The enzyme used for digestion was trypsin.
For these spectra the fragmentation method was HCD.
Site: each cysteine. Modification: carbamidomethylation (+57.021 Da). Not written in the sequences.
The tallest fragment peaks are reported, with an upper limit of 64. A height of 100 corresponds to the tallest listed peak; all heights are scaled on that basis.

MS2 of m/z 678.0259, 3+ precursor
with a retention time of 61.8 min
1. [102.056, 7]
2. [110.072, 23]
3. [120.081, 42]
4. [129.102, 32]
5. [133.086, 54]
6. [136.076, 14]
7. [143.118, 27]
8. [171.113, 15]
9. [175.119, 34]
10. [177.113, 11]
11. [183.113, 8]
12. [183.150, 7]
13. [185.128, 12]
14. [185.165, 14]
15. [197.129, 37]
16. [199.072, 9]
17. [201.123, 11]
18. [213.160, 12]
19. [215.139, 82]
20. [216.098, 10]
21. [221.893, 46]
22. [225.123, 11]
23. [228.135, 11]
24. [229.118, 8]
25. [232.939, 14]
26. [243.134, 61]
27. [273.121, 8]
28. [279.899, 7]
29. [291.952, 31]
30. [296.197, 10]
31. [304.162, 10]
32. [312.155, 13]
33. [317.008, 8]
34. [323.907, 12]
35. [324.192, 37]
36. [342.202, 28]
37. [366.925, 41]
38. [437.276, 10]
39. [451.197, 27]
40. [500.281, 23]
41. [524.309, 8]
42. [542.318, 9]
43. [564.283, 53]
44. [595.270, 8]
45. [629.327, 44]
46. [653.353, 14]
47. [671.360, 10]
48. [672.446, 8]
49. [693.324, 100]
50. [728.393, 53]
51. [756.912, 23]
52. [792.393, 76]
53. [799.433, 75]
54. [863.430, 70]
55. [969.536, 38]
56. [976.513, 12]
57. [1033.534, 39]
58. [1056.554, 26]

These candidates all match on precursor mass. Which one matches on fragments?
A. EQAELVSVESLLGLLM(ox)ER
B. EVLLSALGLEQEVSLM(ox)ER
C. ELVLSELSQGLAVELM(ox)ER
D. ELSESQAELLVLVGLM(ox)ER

Pick C, ELVLSELSQGLAVELM(ox)ER. Number of matched b and y ions: 4 for A, 7 for B, 14 for C and 5 for D.

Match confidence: almost certain, 99%
Peaks accounted for:
- 693.32: y5
- 215.14: a2
- 792.39: y6
- 799.43: y7-CH4SO
- 863.43: y7
- 243.13: b2
- 728.39: y6-CH4SO
- 564.28: y4
- 629.33: y5-CH4SO
- 1033.53: y9
- 969.54: y9-CH4SO
- 324.19: b3-H2O
- 175.12: y1
- 342.20: b3
- 451.20: y3
- 143.12: internal GL-CO
- 1056.55: b10
- 500.28: y4-CH4SO
- 171.11: internal GL
- 185.17: internal LV-CO
- 653.35: b6-H2O
- 213.16: internal LV
- 185.13: internal LA
- 976.51: y8
- 201.12: internal LS
- 225.12: b2-H2O
- 437.28: b4-H2O
- 216.10: internal SQ
- 671.36: b6
- 304.16: y2
- 542.32: b5
- 229.12: internal VE
- 273.12: internal SQG
- 183.11: internal LS-H2O
- 524.31: b5-H2O
- 102.06: a1